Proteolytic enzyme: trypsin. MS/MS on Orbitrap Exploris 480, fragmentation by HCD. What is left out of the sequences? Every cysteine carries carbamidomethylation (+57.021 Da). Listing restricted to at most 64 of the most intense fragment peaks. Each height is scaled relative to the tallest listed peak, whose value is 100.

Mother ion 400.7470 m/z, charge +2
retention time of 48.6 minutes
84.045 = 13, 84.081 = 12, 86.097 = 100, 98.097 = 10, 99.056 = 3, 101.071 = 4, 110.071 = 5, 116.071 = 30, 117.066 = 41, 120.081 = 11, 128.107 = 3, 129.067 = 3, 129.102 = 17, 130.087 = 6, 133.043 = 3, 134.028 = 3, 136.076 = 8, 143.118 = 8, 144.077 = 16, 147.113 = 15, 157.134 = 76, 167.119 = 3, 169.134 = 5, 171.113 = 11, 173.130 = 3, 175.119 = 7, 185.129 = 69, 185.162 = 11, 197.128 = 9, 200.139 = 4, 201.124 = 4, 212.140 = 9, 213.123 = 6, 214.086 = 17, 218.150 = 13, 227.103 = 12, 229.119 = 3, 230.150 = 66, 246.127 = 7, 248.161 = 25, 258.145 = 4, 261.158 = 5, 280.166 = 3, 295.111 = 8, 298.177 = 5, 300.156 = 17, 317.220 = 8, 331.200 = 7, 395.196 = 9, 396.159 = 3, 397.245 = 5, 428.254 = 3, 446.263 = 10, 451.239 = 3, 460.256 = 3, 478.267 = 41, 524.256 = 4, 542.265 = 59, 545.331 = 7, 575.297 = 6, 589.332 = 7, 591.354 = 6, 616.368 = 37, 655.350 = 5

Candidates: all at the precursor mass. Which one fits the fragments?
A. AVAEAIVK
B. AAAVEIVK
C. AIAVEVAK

(C)
For the b and y ions, the match counts are 2 for A, 1 for B and 7 for C.

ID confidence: 99%
Fragment assignments: 84.045 (immonium E-H2O); 84.081 (immonium K-NH3); 86.097 (immonium L/I); 129.102 (y1-H2O); 130.087 (y1-NH3); 147.113 (y1); 157.134 (a2); 167.119 (b2-H2O); 185.129 (b2); 200.139 (y2-H2O); 201.124 (y2-NH3); 218.150 (y2); 300.156 (internal AVE); 317.220 (y3); 428.254 (y4-H2O); 446.263 (y4); 545.331 (y5); 616.368 (y6)